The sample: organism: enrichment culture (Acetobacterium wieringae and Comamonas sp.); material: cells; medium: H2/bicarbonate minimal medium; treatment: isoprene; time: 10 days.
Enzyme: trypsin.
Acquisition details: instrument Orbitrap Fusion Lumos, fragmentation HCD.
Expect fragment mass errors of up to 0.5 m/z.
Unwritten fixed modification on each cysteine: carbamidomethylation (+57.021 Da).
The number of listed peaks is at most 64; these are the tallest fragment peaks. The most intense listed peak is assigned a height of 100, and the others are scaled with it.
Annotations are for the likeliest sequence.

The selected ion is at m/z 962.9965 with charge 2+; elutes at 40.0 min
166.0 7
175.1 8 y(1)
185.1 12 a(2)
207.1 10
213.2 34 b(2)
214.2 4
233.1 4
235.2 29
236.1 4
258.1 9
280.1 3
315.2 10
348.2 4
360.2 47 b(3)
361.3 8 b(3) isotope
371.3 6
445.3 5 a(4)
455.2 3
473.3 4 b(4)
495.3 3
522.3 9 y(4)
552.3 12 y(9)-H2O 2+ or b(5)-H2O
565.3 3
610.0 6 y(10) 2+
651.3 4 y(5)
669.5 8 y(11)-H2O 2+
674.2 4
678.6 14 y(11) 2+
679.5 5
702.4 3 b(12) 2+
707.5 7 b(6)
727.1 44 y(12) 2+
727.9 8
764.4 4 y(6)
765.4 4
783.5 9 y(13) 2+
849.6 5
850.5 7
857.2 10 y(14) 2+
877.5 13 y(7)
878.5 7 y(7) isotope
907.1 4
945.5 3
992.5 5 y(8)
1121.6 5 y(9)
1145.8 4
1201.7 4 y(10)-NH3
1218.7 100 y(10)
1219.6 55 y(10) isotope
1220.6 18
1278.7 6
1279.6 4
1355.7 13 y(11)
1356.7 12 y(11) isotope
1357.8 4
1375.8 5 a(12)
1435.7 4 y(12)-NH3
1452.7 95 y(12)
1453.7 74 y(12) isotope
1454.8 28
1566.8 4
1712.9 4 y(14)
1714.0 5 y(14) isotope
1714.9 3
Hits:
#1 IVFLPHPEDLIETMDR, probability 99%
Error: +1.0 ppm
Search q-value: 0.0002
Neutral mass: 1923.978 Da